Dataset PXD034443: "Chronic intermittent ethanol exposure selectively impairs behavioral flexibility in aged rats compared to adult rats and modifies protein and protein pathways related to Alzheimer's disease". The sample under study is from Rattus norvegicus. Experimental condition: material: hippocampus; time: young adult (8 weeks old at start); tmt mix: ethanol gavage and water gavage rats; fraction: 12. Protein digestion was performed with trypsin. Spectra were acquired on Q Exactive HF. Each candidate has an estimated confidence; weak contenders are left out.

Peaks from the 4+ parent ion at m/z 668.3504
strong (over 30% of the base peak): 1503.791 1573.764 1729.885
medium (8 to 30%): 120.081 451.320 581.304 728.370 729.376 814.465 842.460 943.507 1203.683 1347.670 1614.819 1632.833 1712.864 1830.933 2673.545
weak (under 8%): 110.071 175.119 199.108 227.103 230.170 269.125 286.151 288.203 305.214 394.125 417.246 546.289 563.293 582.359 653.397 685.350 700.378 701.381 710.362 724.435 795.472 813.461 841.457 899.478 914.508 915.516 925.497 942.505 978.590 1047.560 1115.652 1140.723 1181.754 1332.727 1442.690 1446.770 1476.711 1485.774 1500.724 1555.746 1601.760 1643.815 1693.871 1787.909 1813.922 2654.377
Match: ERPPTFLTPEGNESHK(+304.21)EELR, probability 0.99
PTMs: a TMTpro tag on K16
Calculated mass: 2669.3734 Da
Mass error: -0.3 ppm
Explained intensity: 22%
Precursor neutral mass: 2669.372 Da
Fragment ions: {"y1": 175.119, "y2": 288.203, "y3": 417.246, "y4": 546.289, "y5": 978.590, "y6": 1115.652, "b2": 286.151, "b5": 581.304, "b6": 728.370, "b7": 841.457, "b8": 942.505, "b14": 1555.746, "y10-17": 1485.774, "y11-17": 1614.819, "b2-17": 269.125, "b5-18": 563.293, "b6-18": 710.362, "a6": 700.378, "a7": 813.461, "a8": 914.508, "immonium H": 110.071, "immonium F": 120.081, "whole tag": 305.214}